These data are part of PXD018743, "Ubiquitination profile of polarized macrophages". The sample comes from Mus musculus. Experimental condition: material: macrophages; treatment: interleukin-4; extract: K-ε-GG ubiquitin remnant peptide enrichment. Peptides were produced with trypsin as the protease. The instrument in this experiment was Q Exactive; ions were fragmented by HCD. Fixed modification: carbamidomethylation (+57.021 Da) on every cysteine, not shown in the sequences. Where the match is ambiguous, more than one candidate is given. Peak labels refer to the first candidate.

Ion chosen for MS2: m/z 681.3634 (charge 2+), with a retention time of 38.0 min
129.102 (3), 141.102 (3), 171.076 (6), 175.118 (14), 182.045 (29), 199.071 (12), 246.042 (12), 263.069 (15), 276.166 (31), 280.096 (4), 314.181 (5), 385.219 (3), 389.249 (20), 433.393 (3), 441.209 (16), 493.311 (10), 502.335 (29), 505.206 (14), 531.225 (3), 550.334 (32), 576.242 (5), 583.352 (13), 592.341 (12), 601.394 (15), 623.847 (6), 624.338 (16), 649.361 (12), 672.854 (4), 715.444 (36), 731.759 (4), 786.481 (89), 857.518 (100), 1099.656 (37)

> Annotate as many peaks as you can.
175.118 y1 | 276.166 y2 | 389.249 y3 | 502.335 y4 | 715.444 y6 | 786.481 y7 | 857.518 y8 | 1099.656 y9 | 550.334 y9^2+ | 623.847 y10^2+ | 263.069 b2 | 505.206 b3 | 576.242 b4 | 199.071 b2-CH4SO | 441.209 b3-CH4SO | 649.361 p-CH4SO^2+ | 672.854 p-NH3^2+ | 314.181 K[GG]A internal | 385.219 K[GG]AA internal

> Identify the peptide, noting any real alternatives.
DM[Oxidation]K[GG]AANVLITR (confident, 99%)

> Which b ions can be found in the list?
b2, b3 and b4.